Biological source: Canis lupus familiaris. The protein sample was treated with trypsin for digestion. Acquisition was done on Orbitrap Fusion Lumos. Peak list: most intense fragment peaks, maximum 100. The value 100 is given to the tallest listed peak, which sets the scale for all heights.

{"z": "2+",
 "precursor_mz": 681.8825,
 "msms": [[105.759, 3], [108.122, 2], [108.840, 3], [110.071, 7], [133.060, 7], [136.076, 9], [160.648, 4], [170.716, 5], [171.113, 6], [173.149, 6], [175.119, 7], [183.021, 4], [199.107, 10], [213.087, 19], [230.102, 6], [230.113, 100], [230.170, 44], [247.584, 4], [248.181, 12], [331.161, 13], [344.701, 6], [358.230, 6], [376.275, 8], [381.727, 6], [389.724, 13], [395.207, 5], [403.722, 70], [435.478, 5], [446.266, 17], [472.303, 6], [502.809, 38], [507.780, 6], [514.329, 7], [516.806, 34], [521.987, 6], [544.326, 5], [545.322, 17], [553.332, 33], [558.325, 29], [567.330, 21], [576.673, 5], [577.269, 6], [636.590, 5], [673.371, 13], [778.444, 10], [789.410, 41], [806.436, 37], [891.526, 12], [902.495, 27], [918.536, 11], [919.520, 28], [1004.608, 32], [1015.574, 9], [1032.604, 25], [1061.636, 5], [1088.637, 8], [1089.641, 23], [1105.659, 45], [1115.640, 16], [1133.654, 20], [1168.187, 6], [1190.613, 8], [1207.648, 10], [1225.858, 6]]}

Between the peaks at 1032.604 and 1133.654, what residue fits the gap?
A difference of 101.050 is observed; it matches threonine (T), residue mass 101.048.

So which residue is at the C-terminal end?
That is asparagine (N).

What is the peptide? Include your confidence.
#1 (tmt)-QRYEILTPN | high

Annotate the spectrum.
y1 = 133.06; immonium Y = 136.08; TP-CO internal = 171.11; TP internal = 199.11; y2-NH3 = 213.09; y2 = 230.11; tag ion = 230.17; y3 = 331.16; b1 = 358.23; b4-NH3++ = 395.21; b4++ = 403.72; b2 = 514.33; b6++ = 516.81; b7-H2O++ = 558.33; b7++ = 567.33; prec-NH3++ = 673.37; a4 = 778.44; b4-NH3 = 789.41; b4 = 806.44; a5 = 891.53; b5-NH3 = 902.50; b5 = 919.52; a6 = 1004.61; b6-NH3 = 1015.57; b6 = 1032.60; a7 = 1105.66; b7-H2O = 1115.64; b7 = 1133.65

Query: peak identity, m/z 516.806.
m/z 516.806 is b6++: the first 6 residues (QRYEIL), charge 2+.

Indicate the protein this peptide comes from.
Myosin-9 (MYH9, Q258K2), residues 719 to 727; it is shared, with other genes numbering 2.

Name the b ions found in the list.
b1, b2, b4, b5, b6 and b7.

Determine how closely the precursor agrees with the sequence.
Calculated m/z 681.8826 implies an error of -0.1 ppm.